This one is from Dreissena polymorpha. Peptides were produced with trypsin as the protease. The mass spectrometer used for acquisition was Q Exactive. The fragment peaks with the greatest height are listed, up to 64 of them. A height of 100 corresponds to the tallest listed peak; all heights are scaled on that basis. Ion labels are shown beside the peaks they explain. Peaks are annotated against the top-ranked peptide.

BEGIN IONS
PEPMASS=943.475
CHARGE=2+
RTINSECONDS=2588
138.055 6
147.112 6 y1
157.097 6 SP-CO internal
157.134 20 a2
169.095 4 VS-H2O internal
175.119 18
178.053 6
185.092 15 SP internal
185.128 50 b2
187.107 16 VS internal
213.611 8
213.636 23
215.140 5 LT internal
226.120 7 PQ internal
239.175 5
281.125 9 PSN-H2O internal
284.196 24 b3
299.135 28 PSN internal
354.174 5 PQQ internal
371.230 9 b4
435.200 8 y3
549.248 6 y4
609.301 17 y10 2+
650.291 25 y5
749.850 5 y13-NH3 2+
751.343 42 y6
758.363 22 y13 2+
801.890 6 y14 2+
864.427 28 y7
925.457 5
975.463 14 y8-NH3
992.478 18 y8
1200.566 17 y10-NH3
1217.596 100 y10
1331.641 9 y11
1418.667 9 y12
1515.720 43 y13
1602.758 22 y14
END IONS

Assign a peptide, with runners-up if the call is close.
ALVSPSNPQQLTTNC[+57.0215]QK
Posterior probability: 0.99

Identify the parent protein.
General vesicular transport factor p115 (DPMN_035638, A0A9D4M7N3), residues 293 to 309.

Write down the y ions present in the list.
y1, y3, y4, y5, y6, y7, y8, y10, y11, y12, y13 and y14.